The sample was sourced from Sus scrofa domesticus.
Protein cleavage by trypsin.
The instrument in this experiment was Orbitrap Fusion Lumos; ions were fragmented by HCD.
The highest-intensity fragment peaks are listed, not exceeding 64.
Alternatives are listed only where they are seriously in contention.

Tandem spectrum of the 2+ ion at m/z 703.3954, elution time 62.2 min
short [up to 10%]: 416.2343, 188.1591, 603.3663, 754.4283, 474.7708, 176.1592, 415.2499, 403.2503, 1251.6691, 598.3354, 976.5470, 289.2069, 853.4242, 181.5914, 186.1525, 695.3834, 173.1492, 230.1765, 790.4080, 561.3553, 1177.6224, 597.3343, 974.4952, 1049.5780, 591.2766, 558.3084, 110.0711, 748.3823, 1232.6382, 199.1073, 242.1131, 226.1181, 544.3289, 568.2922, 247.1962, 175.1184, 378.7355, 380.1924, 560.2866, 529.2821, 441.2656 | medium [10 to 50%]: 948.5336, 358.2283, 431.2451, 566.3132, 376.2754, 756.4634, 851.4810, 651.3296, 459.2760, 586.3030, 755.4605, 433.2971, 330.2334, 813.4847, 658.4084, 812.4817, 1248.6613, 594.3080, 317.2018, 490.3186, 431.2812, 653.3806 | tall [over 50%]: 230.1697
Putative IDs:
1. [TMT6plex]-SNYGPPQGK[TMT6plex] (prob. 99%)
Modifications: a TMT 6/10/11-plex tag on the N-terminus and a TMT 6/10/11-plex tag on K9
Theoretical neutral mass: 1404.7767 Da
Mass error: -0.3 ppm
Source protein: Interleukin enhancer binding factor 3, 90kDa (ILF3, A0A0B8RSR5)
Position in protein: 758-766
Annotated peaks: 376.2754 y1 +K[TMT6plex] | 433.2971 y2 +G | 561.3553 y3 +Q | 658.4084 y4 +P | 755.4605 y5 +P | 812.4817 y6 +G | 317.2018 b1 +[TMT6plex]-S | 431.2451 b2 +N | 594.3080 b3 +Y | 651.3296 b4 +G | 748.3823 b5 +P | 544.3289 y3-NH3 | 289.2069 a1 | 403.2503 a2 | 566.3132 a3 | 380.1924 internal GPPQ | 230.1697 cleaved tag